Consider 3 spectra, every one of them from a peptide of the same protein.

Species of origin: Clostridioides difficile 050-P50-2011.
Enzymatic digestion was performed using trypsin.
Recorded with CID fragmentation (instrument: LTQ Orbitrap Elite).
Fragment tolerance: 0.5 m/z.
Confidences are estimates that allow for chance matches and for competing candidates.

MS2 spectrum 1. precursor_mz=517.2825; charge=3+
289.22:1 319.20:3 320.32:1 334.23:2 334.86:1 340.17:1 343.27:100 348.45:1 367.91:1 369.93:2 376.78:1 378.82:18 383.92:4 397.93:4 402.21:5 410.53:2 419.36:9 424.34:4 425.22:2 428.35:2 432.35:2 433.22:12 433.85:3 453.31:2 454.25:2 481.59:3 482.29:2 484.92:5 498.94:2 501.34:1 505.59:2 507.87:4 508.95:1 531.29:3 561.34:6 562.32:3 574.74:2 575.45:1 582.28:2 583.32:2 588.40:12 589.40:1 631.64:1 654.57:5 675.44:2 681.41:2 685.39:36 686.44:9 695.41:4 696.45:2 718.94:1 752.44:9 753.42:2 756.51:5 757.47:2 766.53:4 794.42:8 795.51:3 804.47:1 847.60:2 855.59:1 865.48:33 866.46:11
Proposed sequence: IETHTIVAPGELNR (99%)
What each peak is:
y3 402.21
y4 531.29
y5 588.40
y6 685.39
y6++ 343.27
y7 756.51
y7++ 378.82
y9++ 484.92
y12++ 654.57
b6 695.41
b7 794.42
b7++ 397.93
b8 865.48
b8++ 433.22
y8-H2O++ 419.36
y5 isotope 589.40
y6 isotope 686.44
b6 isotope 696.45
y7 isotope 757.47
b7 isotope 795.51
b8 isotope 866.46

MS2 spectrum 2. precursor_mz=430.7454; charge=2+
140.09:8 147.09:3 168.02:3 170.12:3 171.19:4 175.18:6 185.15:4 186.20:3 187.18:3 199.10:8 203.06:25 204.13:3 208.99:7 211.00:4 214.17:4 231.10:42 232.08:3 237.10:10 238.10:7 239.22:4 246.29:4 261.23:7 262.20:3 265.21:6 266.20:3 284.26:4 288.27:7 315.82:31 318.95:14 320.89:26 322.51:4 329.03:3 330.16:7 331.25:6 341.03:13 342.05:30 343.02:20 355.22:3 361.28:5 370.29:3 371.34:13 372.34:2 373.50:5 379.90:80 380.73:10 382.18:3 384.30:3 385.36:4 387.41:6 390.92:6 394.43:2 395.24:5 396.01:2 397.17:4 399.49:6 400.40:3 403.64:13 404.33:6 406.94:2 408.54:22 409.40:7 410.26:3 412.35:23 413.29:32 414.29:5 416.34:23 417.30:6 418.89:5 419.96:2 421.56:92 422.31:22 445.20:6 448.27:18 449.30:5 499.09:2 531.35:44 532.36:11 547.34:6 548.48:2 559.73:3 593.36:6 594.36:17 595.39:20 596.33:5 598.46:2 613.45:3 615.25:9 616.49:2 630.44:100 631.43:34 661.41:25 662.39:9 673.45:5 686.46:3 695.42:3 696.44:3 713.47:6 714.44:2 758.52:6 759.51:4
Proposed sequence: TEVDKLR (99%)
What each peak is:
y1 175.18
y2 288.27
y3 416.34
y4 531.35
y5 630.44
y5++ 315.82
b2 231.10
b3 330.16
b4 445.20
b6 686.46
a2 203.06
precursor-H2O++ 421.56
y3 isotope 417.30
y4 isotope 532.36
y5 isotope 631.43

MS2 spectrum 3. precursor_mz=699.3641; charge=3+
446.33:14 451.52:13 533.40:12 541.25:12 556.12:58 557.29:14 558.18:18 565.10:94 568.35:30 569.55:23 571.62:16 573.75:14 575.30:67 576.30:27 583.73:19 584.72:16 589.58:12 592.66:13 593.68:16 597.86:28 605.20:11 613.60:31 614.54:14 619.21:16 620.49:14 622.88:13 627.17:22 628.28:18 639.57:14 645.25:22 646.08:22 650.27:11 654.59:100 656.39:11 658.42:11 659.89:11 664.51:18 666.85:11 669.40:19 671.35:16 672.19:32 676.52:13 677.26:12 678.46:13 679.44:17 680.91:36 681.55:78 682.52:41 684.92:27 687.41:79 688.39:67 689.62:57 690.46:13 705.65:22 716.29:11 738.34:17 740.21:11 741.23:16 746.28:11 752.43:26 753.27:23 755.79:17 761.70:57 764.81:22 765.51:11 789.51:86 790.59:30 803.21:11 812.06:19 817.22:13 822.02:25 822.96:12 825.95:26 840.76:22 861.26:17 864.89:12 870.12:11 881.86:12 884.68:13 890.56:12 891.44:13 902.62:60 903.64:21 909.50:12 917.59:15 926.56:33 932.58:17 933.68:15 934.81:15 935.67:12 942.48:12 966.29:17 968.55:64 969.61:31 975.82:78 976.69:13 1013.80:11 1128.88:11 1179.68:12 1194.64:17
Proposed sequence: KDNPLLGDDPELTLEEAVK (99%)
What each peak is:
y4 446.33
y5 575.30
y7 789.51
y8 902.62
y10++ 565.10
y16++ 870.12
b5 568.35
b6 681.55
b7 738.34
b9 968.55
b10++ 533.40
b11 1194.64
b11++ 597.86
b12++ 654.59
b14++ 761.70
b15++ 825.95
b16++ 890.56
b18++ 975.82
y5 isotope 576.30
b6 isotope 682.52
y7 isotope 790.59
y8 isotope 903.64
b9 isotope 969.61

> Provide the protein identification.
Flagellar M-ring protein (fliF, A0A9P3U153).

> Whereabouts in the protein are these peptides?
TEVDKLR (92-98), IETHTIVAPGELNR (350-363), KDNPLLGDDPELTLEEAVK (478-496).

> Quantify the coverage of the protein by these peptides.
Coverage by residue: 40 of 516 (8%).